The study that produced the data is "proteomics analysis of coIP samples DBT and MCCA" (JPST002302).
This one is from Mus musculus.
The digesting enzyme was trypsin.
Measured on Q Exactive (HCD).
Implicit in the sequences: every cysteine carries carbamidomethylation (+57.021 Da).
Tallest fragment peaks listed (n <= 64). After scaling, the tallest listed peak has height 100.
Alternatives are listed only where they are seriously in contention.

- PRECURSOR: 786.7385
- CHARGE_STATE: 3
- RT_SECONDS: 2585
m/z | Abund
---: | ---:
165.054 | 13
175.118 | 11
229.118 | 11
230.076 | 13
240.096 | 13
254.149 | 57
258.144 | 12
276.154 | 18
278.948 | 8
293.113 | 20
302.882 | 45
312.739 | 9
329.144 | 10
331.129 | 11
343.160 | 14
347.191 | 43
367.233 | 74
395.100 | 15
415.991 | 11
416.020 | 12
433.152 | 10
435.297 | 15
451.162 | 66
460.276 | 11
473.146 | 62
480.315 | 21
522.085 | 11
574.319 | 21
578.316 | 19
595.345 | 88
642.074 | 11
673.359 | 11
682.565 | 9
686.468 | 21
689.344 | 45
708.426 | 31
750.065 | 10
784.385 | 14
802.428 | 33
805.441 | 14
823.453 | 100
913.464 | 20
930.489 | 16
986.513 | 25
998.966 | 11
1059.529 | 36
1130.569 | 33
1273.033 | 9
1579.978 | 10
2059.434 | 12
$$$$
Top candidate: (+26)-LNLLDLDYELAEQLDNIAEK
P(correct): 90%
Calculated mass: 2357.2002 Da; Error: -2.8 ppm; Bonds covered: 16 of 19; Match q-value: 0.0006; Protein match: Collagen alpha-3(VI) chain (Col6a3, E9PWQ3); Residues: 2005-2024; Taxon: Mus musculus; Neutral mass: 2357.194 Da
Interpreted peaks: y2 276.154 | y3 347.191 | y4 460.276 | y5 574.319 | y6 689.344 | y7 802.428 | y8 930.489 | y9 1059.529 | y10 1130.569 | b2 254.149 | b3 367.233 | b4 480.315 | b5 595.345 | b6 708.426 | b7 823.453 | b8 986.513 | y2-H2O 258.144 | y8-NH3 913.464 | b5-NH3 578.316 | b7-H2O 805.441 | int LD 229.118 | int DN 230.076 | int YE 293.113 | int AEQ 329.144 | int LDN 343.160